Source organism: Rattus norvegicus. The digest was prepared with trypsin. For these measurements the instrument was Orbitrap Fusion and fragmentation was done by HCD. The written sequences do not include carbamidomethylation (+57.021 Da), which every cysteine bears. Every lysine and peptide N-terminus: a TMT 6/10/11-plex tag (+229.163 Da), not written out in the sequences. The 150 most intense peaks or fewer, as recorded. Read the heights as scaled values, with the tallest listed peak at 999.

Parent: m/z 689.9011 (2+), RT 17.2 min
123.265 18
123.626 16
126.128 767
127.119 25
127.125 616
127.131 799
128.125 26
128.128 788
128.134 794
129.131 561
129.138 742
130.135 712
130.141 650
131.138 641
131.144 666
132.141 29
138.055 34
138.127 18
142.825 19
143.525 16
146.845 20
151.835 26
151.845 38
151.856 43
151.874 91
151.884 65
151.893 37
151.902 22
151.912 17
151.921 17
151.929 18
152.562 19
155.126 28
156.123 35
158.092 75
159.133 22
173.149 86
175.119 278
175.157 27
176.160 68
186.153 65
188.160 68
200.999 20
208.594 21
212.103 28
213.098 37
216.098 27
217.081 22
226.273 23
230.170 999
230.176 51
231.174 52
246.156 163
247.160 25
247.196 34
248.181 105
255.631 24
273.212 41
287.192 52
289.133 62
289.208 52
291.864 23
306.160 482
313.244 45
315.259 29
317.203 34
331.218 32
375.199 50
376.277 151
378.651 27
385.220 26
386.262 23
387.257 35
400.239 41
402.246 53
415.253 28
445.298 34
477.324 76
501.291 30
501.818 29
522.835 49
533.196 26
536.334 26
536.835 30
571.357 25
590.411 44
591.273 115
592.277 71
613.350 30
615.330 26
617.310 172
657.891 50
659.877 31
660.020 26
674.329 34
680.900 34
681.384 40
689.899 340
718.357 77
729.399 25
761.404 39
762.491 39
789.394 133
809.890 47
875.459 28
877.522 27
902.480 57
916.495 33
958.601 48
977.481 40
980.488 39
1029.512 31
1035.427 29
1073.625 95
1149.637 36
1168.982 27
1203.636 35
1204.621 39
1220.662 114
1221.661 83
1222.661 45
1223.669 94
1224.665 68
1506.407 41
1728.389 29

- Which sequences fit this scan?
  GQSDTAITK
Match probability: 0.99

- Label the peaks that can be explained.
  230.17 is whole tag, 127.13 is reporter ion, 128.13 is reporter ion, 128.13 is reporter ion, 126.13 is reporter ion, 129.14 is reporter ion, 130.14 is reporter ion, 131.14 is reporter ion, 130.14 is reporter ion, 131.14 is reporter ion, 127.13 is reporter ion, 129.13 is reporter ion, 689.90 is parent^2, 617.31 is b4, 376.28 is y1, 789.39 is b6, 718.36 is b5, 477.32 is y2, 902.48 is b7, 231.17 is whole tag iso1, 287.19 is b1, 590.41 is y3, 681.38 is parent-17^2, 761.40 is a6, 762.49 is y5, 387.26 is a2, 680.90 is parent-18^2, 132.14 is reporter ion iso1, 415.25 is b2, 877.52 is y6, 128.13 is reporter ion, 127.12 is reporter ion

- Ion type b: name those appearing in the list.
  b1, b2, b4, b5, b6 and b7.